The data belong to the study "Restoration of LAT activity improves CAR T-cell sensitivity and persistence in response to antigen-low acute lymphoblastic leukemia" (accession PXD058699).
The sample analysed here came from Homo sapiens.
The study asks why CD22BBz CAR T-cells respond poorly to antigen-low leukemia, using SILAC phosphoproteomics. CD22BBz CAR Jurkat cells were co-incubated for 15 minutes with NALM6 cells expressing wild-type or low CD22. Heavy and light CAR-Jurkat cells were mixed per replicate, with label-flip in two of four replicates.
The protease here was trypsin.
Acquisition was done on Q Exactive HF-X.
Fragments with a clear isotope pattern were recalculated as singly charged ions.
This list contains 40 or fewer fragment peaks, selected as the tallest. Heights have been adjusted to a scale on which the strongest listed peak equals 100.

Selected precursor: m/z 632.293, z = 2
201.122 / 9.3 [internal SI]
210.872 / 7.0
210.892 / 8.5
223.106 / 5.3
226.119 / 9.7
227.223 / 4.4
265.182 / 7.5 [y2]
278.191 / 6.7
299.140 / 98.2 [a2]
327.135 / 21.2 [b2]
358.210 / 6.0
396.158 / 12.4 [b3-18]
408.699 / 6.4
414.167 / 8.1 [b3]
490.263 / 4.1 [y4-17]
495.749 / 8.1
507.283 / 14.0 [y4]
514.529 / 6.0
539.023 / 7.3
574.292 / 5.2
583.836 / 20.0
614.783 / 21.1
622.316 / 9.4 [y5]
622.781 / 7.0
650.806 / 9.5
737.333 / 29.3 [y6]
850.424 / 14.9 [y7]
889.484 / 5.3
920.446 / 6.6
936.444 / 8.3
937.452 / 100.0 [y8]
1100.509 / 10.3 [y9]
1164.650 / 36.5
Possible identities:
  YYSIDDNQNK(+4) (confidence 99%)
Modifications: a SILAC label on K10 | Chemical formula: C54H74[2H]4N14O21 | Monoisotopic mass: 1262.5717 Da | Intensity explained: 63% | Cleavages seen: 7 of 9 | Residues the ladder does not order: N7-Q8, N9-K10